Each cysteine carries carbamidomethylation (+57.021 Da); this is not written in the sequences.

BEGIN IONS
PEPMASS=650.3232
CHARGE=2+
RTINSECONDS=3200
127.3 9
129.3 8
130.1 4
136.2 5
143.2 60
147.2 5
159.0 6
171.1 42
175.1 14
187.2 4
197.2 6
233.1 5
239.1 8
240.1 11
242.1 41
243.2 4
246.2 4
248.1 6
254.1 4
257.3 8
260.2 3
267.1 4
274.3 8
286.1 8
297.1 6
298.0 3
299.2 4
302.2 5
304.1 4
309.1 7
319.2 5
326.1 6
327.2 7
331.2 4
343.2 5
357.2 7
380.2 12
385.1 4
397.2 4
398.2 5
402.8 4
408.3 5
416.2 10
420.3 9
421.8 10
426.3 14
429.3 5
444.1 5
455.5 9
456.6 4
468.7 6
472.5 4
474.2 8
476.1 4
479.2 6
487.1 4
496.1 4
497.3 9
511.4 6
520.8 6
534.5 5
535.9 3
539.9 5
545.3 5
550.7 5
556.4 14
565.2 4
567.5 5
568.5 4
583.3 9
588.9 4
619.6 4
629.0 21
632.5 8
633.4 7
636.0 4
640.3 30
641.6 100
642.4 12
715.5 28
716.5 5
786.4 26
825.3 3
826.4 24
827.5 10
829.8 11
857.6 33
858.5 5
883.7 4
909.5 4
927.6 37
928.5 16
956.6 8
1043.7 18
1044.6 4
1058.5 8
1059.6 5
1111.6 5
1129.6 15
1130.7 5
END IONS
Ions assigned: immonium Y 136.2, a2 143.2, y1 147.2, immonium W 159.0, b2 171.1, b3 242.1, y2 248.1, y3-17 302.2, y3 319.2, y4 420.3, y8-18(2+) 455.5, b5 474.2, y10-18(2+) 556.4, y5 583.3, y6 640.3, precursor-18(2+) 641.6, y7 826.4, y7 isotope 827.5, y8-18 909.5, y8 927.6, y8 isotope 928.5, y9 1058.5, y9 isotope 1059.6, y10-18 1111.6, y10 1129.6, y10 isotope 1130.7
Proposed peptide: AVAMTWGYTATK
Confidence: very strong, 99%
Not ruled out: n/a
PTMs: none | Chemical formula: C59H90N14O17S | Theoretical neutral mass: 1298.6329 Da | Mass error: -0.8 ppm | Backbone bonds with an ion: 10 of 11 | Neutral mass: 1298.632 Da | Stretches of unproven order: A1-V2

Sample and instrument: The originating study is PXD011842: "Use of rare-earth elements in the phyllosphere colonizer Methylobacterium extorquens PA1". The sample was prepared from Methylorubrum extorquens PA1. The study examines how rare-earth elements such as La3+ regulate methanol dehydrogenases and other proteins in the phyllosphere bacterium Methylobacterium extorquens PA1. Proteomes of bacteria recovered from Arabidopsis thaliana leaves (in planta) were compared with those of bacteria grown on plates, and La3+-regulated proteins were identified in defined media. Digested with trypsin. Fragmentation: HCD; instrument: Orbitrap Fusion. Fragment tolerance: 0.5 m/z.